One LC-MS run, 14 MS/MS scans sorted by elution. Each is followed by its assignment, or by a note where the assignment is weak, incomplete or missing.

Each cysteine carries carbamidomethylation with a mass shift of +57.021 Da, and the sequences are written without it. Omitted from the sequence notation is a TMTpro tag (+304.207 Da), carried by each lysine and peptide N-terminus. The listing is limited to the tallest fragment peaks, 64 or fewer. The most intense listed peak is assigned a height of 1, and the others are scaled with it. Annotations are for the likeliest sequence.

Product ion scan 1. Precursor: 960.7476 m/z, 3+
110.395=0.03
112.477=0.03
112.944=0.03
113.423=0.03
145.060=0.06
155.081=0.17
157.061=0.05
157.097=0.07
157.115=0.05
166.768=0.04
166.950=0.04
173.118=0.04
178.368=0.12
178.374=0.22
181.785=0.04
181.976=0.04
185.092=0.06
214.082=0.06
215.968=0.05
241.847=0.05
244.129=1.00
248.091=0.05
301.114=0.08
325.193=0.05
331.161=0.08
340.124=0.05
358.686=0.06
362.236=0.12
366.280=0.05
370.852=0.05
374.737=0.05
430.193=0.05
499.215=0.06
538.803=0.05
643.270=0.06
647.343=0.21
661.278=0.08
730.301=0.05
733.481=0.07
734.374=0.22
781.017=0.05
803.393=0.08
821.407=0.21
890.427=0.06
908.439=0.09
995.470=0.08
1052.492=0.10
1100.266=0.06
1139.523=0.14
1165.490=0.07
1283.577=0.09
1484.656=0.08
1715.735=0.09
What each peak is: int SG 145.060, int PG 155.081, int SP-CO 157.097, int SP 185.092, y3 244.129, y4 331.161, b1 362.236, int PSTGS 430.193, b5 647.343, b6 734.374, b7-H2O 803.393, b7 821.407, b8-H2O 890.427, b8 908.439, b9 995.470, b10 1052.492, b11 1139.523, y14 1165.490, b13 1283.577, b16 1484.656, b19 1715.735
Assignment: GGGGNSSSSGSGSGSGSGSPSTGSSGSSSSPGA
ID confidence: probable
Alternatives: nothing close
Elemental formula: C101[13C]7H175N35[15N]2O55 | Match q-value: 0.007

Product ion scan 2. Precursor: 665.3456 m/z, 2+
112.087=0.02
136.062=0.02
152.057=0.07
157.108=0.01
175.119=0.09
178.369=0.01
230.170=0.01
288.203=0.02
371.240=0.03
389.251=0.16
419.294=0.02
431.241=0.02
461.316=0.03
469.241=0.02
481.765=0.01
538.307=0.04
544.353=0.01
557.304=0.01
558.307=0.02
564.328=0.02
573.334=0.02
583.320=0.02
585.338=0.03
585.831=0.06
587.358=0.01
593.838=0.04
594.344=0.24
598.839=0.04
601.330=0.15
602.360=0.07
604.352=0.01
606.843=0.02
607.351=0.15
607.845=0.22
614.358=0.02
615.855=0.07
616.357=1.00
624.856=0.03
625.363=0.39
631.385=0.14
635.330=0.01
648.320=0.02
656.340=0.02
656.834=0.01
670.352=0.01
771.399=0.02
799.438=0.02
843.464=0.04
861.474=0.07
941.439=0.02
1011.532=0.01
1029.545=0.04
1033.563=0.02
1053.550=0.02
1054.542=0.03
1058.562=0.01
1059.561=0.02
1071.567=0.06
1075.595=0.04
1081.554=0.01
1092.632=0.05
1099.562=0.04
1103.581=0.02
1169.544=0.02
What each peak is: R-NH3 immonium 112.087, y1-H2O 157.108, y1 175.119, y2 288.203, y3-H2O 371.240, y3 389.251, b1 461.316, b2-H2O 544.353, y5-H2O 583.320, y5 601.330, prec-H3PO4++ 616.357, b3-H3PO4 631.385, prec-H2O++ 656.340, prec-NH3++ 656.834, y6-H3PO4 670.352, y7-H3PO4 771.399, b5-H3PO4 843.464, b5 941.439
Assignment: RTS[Phospho]PDTLR
ID confidence: probable
Alternatives: nothing close
Elemental formula: C46[13C]7H94N15[15N]2O20P

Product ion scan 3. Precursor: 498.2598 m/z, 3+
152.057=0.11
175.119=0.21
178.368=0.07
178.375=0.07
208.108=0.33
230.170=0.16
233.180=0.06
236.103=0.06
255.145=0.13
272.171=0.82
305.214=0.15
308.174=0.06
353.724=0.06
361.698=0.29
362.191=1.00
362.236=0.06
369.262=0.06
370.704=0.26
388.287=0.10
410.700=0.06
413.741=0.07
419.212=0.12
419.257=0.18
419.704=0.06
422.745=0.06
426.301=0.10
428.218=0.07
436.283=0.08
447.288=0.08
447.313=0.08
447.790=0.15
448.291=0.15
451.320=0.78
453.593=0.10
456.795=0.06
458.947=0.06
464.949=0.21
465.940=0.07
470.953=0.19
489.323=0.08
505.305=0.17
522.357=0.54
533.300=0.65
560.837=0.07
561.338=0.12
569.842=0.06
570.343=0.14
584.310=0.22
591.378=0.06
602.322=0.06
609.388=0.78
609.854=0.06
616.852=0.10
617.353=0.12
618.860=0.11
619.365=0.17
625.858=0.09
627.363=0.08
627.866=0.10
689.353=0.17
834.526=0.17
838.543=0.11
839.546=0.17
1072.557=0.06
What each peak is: tag ion 305.214, y4++ 353.724, b1 362.236, b2 419.257, y5-H2O++ 428.218, y1 451.320, a3 505.305, y2 522.357, b3 533.300, y3-H2O 591.378, b4-H2O 602.322, y3 609.388, b5-H3PO4 689.353
Assignment: GGNSS[Phospho]PSAK
ID confidence: uncertain
Alternatives: GGNS[Phospho]SPSAK - uncertain
Same sequence; the site is what is uncertain.

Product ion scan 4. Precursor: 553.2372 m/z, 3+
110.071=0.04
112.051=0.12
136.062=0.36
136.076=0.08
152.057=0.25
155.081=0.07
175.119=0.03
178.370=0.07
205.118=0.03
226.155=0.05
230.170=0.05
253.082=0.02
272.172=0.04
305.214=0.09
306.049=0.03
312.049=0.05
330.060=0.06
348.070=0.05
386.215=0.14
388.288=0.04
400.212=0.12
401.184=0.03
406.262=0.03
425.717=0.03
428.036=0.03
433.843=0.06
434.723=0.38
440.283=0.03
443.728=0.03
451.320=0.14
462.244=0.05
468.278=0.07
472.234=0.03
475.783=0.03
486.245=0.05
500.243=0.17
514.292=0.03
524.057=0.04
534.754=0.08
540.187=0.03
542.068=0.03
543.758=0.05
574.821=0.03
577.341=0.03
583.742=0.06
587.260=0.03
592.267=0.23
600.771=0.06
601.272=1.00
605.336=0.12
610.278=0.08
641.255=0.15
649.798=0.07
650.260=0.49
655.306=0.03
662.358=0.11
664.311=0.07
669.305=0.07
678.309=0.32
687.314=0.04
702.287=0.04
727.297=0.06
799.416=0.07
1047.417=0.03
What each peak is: H immonium 110.071, Y immonium 136.076, int PG 155.081, y2 205.118, tag ion 305.214, b4++ 400.212, b5-H3PO4++ 434.723, a1 440.283, b1 468.278, b6-H3PO4++ 500.243, b7-H3PO4++ 543.758, a2 577.341, b7-H2O++ 583.742, b8-H3PO4++ 601.272, b2 605.336, b8-H2O++ 641.255, b9-H3PO4++ 649.798, b8++ 650.260, b3 662.358, b10-H3PO4++ 678.309, b10++ 727.297, b4 799.416
Assignment: YHGHS[Phospho]MSDPGVS
ID confidence: probable
Alternatives: YHGHSMS[Phospho]DPGVS - outside chance
Same sequence; the site is what is uncertain.
Elemental formula: C61[13C]7H102N17[15N]2O25PS

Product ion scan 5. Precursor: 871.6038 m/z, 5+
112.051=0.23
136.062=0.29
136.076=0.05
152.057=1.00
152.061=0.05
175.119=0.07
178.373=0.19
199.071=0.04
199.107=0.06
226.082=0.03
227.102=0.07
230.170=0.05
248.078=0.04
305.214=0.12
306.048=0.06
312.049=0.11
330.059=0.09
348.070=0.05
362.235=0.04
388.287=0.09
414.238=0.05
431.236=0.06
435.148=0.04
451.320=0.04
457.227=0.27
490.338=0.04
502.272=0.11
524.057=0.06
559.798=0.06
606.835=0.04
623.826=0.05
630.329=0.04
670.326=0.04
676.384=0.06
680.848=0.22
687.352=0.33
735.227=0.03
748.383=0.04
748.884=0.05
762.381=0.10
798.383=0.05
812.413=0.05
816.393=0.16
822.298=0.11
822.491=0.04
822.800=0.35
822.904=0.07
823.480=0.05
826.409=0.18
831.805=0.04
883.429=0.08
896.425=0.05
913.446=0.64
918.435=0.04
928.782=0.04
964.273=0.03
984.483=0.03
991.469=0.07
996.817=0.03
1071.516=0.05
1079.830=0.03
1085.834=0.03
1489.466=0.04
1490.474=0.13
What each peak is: Y immonium 136.076, y1 175.119, tag ion 305.214, b1 362.235, b5++ 414.238, y3 431.236, y8++ 457.227, y4 502.272, y5 630.329, y6-NH3 670.326, y6 687.352, y7-H2O 798.383, y7 816.393, y8-NH3 896.425, y8 913.446, y9 984.483, y10 1071.516
Assignment: GPPRN[Deamidated]Y[Phospho]QQNYQNSESGEKNEGSESAPEGQAQQR
ID confidence: uncertain
Alternatives: GPPRNYQQNYQNSESGEKNEGS[Phospho]ESAPEGQAQQR as its M+1 isotope - outside chance; GPPRNYQQNYQNS[Phospho]ESGEKNEGSESAPEGQAQQR as its M+1 isotope - outside chance; GPPRNYQQNYQNSES[Phospho]GEKNEGSESAPEGQAQQR as its M+1 isotope - outside chance

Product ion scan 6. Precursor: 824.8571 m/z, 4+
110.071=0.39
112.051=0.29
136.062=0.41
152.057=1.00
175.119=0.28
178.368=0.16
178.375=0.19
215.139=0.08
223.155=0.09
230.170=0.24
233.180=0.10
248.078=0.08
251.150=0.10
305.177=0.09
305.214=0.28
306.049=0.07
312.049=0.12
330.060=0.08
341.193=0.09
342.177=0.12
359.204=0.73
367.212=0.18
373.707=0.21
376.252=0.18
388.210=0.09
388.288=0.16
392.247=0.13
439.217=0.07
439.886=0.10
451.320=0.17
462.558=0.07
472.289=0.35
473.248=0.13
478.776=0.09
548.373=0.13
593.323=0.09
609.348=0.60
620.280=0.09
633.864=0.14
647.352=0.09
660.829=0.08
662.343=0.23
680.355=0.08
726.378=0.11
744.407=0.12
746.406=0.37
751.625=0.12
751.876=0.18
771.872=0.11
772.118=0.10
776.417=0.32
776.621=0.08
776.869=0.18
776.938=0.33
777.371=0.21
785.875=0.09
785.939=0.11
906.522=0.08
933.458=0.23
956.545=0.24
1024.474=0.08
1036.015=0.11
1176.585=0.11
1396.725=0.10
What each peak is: H immonium 110.071, y1 175.119, y5++ 305.177, tag ion 305.214, y3-H2O 341.193, y3-NH3 342.177, y3 359.204, y6++ 373.707, int IHH 388.210, b1 392.247, y4 472.289, y8++ 478.776, b4 593.323, y5 609.348, b5-H2O 662.343, b5 680.355, y13-H3PO4++ 726.378, y6 746.406, b8-NH3 933.458, y8 956.545
Assignment: SGSGSVGNGS[Phospho]SRYS[Phospho]PSQNS[Phospho]PIHHIPSR
ID confidence: outside chance
Alternatives: SGSGSVGNGSS[Phospho]RYS[Phospho]PSQNS[Phospho]PIHHIPSR - outside chance; SGSGSVGNGSSRY[Phospho]S[Phospho]PSQNS[Phospho]PIHHIPSR - outside chance; SGSGSVGNGS[Phospho]S[Phospho]RYSPSQNS[Phospho]PIHHIPSR - outside chance
Same sequence; the site is what is uncertain.

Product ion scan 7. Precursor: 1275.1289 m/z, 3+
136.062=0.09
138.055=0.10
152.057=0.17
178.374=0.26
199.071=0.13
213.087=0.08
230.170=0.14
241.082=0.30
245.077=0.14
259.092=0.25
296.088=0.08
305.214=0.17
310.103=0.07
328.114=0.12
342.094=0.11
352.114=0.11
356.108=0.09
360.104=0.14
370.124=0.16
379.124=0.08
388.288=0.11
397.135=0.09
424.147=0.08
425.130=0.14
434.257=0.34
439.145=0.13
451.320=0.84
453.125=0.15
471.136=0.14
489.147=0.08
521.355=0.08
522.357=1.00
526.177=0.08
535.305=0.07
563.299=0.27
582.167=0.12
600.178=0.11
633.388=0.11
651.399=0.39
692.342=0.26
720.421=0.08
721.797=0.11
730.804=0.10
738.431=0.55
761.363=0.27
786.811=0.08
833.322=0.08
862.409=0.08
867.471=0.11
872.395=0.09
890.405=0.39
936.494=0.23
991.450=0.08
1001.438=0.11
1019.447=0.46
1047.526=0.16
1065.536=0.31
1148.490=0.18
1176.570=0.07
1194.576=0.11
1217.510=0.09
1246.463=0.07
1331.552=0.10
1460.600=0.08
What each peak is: int EE-H2O 241.082, int ED 245.077, int EE 259.092, tag ion 305.214, int EDD-H2O 342.094, int EDD 360.104, b1 434.257, y1 451.320, int EEDD 489.147, y2 522.357, a2 535.305, b2 563.299, y3-H2O 633.388, y3 651.399, b3 692.342, y4-H2O 720.421, y4 738.431, b4-H3PO4 761.363, y5 867.471, b5-H3PO4 890.405, y6-H3PO4 936.494, b6-H3PO4 1019.447, y7-H3PO4 1065.536, b7-H3PO4 1148.490, y8-H3PO4 1194.576, b7 1246.463
Assignment: EEES[Phospho]EEES[Phospho]NEEEEEDDEEES[Phospho]ESEAK
ID confidence: secure
Alternatives: nothing close
Elemental formula: C129[13C]14H220N29[15N]4O82P3 | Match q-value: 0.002

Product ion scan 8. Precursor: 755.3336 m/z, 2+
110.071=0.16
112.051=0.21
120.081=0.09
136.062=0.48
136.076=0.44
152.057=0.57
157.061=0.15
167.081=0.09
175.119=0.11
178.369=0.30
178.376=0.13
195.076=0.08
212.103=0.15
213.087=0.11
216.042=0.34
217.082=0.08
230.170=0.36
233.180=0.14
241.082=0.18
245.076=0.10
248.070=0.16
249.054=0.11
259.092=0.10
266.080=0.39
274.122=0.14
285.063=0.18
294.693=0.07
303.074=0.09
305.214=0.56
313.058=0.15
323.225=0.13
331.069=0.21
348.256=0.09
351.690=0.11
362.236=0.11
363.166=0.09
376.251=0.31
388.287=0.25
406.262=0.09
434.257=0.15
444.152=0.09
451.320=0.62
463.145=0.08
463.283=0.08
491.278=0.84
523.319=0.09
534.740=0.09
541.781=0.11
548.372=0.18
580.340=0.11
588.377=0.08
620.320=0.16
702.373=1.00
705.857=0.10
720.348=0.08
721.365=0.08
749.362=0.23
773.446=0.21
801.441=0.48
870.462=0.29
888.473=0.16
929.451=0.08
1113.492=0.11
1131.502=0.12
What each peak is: Y immonium 136.076, Y(ph) immonium 216.042, y2-H2O 248.070, y2 266.080, tag ion 305.214, b1 362.236, int SY[Phospho]I 444.152, a2 463.283, b2 491.278, b4 702.373, a5 773.446, b5 801.441, b6-H2O 870.462, b6 888.473, b7-H2O 1113.492, b7 1131.502
Assignment: GEPNVSY[Phospho]ICS
ID confidence: probable
Alternatives: GEPNVS[Phospho]YICS - outside chance
Same sequence; the site is what is uncertain.
Elemental formula: C55[13C]7H98N13[15N]2O24PS | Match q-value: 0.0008

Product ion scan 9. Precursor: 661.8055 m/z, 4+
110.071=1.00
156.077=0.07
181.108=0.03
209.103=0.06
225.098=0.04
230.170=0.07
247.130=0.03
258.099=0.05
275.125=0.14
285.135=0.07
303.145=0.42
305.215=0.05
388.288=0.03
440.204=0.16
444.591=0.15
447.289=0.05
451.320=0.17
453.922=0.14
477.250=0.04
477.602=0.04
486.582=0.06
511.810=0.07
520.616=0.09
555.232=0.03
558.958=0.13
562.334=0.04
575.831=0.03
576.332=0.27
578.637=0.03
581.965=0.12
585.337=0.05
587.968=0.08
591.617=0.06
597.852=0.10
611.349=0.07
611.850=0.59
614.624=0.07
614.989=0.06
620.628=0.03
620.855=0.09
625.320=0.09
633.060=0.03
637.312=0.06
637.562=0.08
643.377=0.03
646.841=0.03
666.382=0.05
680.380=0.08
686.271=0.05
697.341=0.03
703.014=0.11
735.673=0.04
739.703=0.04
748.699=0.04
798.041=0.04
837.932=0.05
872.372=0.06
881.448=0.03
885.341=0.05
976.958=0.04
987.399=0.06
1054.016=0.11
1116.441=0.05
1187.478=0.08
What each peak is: H immonium 110.071, int AH-CO 181.108, int AH 209.103, int HH-CO 247.130, int HH 275.125, y2-H2O 285.135, y2 303.145, tag ion 305.215, y3 440.204, b3-H3PO4++ 447.289, b7+++ 486.582, b4-H3PO4++ 511.810, y4 555.232, b5-H3PO4++ 576.332, b10+++ 591.617, b6-H3PO4++ 611.850, b11+++ 620.628, b5++ 625.320, prec-H3PO4++++ 637.312, prec-H3PO4++++ isotope 637.562, b7-H3PO4++ 680.380, y5 686.271, b14+++ 735.673, b10-H3PO4++ 837.932, y7 872.372, b11-H3PO4++ 881.448, y8 987.399, b14-H3PO4++ 1054.016, y9 1116.441, y10 1187.478
Assignment: S[Phospho]KSEEAHAEDSVMDHHF
ID confidence: uncertain
Alternatives: SKS[Phospho]EEAHAEDSVMDHHF - uncertain
Same sequence; the site is what is uncertain.

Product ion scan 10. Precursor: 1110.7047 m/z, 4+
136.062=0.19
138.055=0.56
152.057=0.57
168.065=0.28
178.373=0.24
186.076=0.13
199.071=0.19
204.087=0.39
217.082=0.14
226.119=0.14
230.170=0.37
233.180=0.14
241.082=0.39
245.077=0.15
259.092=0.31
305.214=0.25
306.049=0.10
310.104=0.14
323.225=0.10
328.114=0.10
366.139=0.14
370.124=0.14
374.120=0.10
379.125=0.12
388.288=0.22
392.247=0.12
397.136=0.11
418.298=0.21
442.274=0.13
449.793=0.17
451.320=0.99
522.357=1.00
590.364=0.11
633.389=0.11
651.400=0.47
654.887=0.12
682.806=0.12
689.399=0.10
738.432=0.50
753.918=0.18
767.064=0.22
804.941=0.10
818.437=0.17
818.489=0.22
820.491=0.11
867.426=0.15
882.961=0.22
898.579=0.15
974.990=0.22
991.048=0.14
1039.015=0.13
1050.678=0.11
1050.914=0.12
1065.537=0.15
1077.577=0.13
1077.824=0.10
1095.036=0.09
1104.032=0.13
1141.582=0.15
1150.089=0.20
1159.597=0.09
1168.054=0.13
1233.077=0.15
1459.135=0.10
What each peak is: tag ion 305.214, int EED 374.120, b1 418.298, y1 451.320, y2 522.357, b5++ 590.364, y3-H2O 633.389, y3 651.400, b6++ 654.887, b7-H3PO4++ 689.399, y4 738.432, b8-H3PO4++ 753.918, b9-H3PO4++ 818.437, b9++ 867.426, b10-H3PO4++ 882.961, b4 1050.678, y7-H3PO4 1065.537
Assignment: IAKEEES[Phospho]EEES[Phospho]NEEEEEDDEEES[Phospho]ESEAK
ID confidence: probable
Alternatives: nothing close
Elemental formula: C152[13C]21H273N34[15N]6O88P3 | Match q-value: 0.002

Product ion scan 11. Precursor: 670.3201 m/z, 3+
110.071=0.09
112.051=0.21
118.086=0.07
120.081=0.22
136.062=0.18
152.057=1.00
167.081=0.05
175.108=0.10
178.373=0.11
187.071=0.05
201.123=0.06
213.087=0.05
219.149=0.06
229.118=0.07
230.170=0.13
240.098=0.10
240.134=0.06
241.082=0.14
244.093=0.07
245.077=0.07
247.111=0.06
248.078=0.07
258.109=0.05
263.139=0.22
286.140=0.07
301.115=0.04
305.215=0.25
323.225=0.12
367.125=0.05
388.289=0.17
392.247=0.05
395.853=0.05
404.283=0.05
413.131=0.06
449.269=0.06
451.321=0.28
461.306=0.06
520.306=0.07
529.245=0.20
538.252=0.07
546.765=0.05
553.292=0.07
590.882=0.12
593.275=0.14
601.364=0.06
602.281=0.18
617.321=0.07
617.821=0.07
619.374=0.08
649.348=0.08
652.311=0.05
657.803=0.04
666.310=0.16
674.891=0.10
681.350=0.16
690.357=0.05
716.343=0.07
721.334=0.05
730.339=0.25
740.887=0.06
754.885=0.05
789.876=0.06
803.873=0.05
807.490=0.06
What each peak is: y1 118.086, F immonium 120.081, y2 175.108, y3-H2O 286.140, tag ion 305.215, b7-H2O++ 529.245, b7++ 538.252, b8-H3PO4++ 553.292, b8-H2O++ 593.275, b8++ 602.281, b9-H3PO4++ 617.321, b9-H3PO4++ isotope 617.821, b9-NH3++ 657.803, b9++ 666.310, b10-H3PO4++ 681.350, b10-H2O++ 721.334, b10++ 730.339, b11-H3PO4++ 754.885, b11++ 803.873
Assignment: RTSMGGT[Phospho]QQQFVEGV
ID confidence: probable
Alternatives: RTS[Phospho]MGGTQQQFVEGV - outside chance
Same sequence; the site is what is uncertain.
Elemental formula: C75[13C]7H135N22[15N]2O30PS

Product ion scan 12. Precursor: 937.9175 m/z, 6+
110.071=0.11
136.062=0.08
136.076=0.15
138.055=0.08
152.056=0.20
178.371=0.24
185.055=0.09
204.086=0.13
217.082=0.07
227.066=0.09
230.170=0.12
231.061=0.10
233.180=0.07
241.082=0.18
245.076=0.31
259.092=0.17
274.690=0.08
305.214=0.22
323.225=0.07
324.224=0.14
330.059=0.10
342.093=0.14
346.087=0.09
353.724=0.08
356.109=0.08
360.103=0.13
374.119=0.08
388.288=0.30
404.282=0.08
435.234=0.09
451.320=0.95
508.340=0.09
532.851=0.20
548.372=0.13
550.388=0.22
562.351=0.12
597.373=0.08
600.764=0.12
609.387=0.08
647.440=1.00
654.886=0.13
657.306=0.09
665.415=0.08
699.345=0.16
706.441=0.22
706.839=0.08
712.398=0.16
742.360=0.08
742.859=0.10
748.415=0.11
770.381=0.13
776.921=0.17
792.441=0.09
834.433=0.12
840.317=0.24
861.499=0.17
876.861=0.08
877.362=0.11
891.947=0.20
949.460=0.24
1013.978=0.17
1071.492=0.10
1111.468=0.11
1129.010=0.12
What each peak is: int DE-CO 217.082, int DE-H2O 227.066, int DD 231.061, int EE-H2O 241.082, int DE 245.076, int EE 259.092, tag ion 305.214, y3++ 324.224, int DED-H2O 342.093, int DDD 346.087, int DEE-H2O 356.109, int DED 360.103, int DEE 374.119, b1 404.282, y1 451.320, b4++ 532.851, y2 550.388, int EK 562.351, b5++ 597.373, y3 647.440, b6++ 654.886, b7++ 712.398, b8++ 776.921, int TEEK 792.441, b9++ 834.433, b10++ 891.947, b11++ 949.460, b12++ 1013.978, b13++ 1071.492, b14++ 1129.010
Assignment: VKLDEDDEDDDEDDEDDEDDDDDDFDEEETEEKVPVK as its M+1 isotope
ID confidence: probable
Alternatives: nothing close
Elemental formula: C207[13C]28H354N44[15N]8O105

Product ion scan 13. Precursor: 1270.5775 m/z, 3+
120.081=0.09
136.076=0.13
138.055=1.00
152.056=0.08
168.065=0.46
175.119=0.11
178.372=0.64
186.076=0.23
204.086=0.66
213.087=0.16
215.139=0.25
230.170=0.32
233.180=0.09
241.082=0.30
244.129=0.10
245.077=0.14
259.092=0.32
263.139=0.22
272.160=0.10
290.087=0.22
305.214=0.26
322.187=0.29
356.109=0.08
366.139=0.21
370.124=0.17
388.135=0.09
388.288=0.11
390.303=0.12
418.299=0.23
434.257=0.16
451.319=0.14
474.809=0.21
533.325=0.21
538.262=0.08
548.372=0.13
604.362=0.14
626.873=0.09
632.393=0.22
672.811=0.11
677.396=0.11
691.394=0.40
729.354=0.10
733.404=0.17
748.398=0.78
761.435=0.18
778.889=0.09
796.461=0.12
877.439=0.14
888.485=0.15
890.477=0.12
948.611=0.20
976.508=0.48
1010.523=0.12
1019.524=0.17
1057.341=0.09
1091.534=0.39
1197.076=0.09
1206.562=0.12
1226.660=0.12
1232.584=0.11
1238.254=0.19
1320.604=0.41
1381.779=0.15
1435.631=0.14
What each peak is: F immonium 120.081, y1 175.119, tag ion 305.214, y2 322.187, a1 390.303, b1 418.299, y4 538.262, b3 604.362, b6++ 626.873, b7++ 691.394, b4 733.404, y6 748.398, y7 877.439, b7 1381.779
Assignment: LGEESKEPPS[Phospho]DEDEEDNDDIEPISEFR as its M+1 isotope
ID confidence: probable
Alternatives: nothing close
Elemental formula: C145[13C]14H245N34[15N]4O67P | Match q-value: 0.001

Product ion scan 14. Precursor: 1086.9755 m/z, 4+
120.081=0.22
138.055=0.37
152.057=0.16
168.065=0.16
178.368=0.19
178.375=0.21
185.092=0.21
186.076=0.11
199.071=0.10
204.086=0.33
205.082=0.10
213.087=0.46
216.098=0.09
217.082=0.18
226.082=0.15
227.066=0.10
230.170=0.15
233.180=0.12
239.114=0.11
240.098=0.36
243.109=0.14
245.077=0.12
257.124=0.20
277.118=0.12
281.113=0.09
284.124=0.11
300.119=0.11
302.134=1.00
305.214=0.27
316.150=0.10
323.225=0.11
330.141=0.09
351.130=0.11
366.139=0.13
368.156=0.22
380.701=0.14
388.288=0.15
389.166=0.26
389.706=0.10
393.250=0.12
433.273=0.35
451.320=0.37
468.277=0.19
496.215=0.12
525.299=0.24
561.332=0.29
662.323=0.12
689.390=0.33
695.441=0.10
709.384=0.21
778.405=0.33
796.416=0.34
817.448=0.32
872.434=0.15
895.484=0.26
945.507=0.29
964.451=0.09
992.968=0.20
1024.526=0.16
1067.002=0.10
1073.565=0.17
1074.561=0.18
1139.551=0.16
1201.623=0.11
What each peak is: F immonium 120.081, y2 205.082, y3-H2O 284.124, int SPD 300.119, y3 302.134, tag ion 305.214, int NQS 330.141, y4 389.166, b1 433.273, b2 561.332, b3 689.390, b4 817.448, b5 945.507, b6 1073.565, b6 isotope 1074.561, b7 1201.623
Assignment: QQQQQQQQQQQEQQHSSFEDELS[Phospho]EVFENQSPDA
ID confidence: outside chance
Alternatives: QQQQQQQQQQQEQQHSS[Phospho]FEDELSEVFENQSPDA - outside chance; QQQQQQQQQQQEQQHS[Phospho]SFEDELSEVFENQSPDA - outside chance; QQQQQQQQQQQEQQHSSFEDELSEVFENQS[Phospho]PDA - outside chance
Same sequence; the site is what is uncertain.

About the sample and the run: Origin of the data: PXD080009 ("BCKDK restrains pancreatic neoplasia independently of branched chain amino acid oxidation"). This one is from Mus musculus. The sample: material: pancreas tissue; extract: phosphopeptide enrichment (Fe-NTA). Peptides were generated by digestion with trypsin. Mass spectrometer: Orbitrap Fusion Lumos. Fragmentation method: HCD.